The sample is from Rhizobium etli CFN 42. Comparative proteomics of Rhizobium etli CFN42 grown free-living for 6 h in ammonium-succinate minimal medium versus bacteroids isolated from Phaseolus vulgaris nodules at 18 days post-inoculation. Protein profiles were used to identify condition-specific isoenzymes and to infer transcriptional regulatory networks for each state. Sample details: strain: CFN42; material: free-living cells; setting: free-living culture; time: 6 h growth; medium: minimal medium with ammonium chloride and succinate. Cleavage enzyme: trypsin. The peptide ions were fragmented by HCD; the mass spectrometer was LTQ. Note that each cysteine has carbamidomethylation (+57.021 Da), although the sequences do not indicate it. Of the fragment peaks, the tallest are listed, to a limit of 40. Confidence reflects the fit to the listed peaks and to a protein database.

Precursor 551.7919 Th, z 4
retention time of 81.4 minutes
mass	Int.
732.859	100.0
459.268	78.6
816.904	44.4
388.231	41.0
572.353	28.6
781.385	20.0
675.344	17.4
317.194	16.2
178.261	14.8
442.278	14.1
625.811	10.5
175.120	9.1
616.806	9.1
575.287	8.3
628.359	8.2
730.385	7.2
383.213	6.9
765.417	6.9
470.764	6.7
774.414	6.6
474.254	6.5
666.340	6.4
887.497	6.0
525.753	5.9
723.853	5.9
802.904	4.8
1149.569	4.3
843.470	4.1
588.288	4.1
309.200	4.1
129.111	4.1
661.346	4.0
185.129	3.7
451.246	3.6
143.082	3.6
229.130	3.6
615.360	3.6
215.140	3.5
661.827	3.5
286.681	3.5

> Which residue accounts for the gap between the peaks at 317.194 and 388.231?
The peaks are 71.037 apart, matching alanine (A) with residue mass 71.037.

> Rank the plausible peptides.
AALEENRHEVTVDPAIAAAAR
Match confidence: 0.99
Other possibilities: none in contention

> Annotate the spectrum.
{"y1": 175.12, "y3": 317.19, "y4": 388.23, "y5": 459.27, "y6": 572.35, "y6 2+": 286.68, "y14 3+": 474.25, "b2": 143.08, "b9 2+": 525.75, "b10": 1149.57, "b10 2+": 575.29, "b11 2+": 625.81, "b12 2+": 675.34, "b13 2+": 732.86, "b14 2+": 781.39, "b15 2+": 816.90, "y2-NH3": 229.13, "b11-H2O 2+": 616.81, "b12-H2O 2+": 666.34, "b13-H2O 2+": 723.85, "internal AL": 185.13}

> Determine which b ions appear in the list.
b2, b9, b10, b11, b12, b13, b14 and b15.

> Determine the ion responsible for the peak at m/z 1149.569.
Peak m/z 1149.569 -> b10: the first 10 residues (AALEENRHEV), charge 1+.

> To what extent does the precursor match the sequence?
The m/z calculates to 551.7909, so the error is +1.8 ppm.